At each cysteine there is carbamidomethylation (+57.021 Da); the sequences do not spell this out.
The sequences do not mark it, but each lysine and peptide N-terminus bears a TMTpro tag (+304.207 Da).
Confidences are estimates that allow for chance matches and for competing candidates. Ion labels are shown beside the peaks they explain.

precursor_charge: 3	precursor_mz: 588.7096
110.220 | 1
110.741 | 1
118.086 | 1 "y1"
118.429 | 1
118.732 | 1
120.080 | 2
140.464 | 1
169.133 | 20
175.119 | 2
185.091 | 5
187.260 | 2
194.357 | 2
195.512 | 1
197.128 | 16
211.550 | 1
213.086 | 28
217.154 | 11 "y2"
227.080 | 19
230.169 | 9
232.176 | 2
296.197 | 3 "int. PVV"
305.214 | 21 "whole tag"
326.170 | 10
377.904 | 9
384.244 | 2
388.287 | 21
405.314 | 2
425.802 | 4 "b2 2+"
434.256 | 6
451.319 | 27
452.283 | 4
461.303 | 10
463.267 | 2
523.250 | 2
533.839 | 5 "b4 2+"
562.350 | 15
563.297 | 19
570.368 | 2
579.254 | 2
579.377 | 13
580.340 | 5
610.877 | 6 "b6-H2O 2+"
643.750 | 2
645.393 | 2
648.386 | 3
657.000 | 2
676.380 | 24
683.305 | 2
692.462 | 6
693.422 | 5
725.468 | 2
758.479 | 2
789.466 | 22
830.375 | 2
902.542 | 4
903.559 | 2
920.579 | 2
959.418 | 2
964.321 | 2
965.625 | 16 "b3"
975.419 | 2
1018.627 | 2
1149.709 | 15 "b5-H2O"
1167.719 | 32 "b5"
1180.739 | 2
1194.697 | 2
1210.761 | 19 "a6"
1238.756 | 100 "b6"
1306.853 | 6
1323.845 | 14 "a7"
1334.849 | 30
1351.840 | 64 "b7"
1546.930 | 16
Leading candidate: IKDTTALPVVV (secure, 99%)
PTMs: only the fixed ones | Calculated mass: 1763.1054 Da | Mass error: +0.9 ppm | Explained intensity: 43% | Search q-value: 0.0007 | Measured neutral mass: 1763.107 Da

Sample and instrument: The protein sample was treated with trypsin for digestion. Measurements were performed with Orbitrap Exploris 480 as the instrument. Processing: isotope clusters collapsed and converted to charge 1; other peaks left as measured.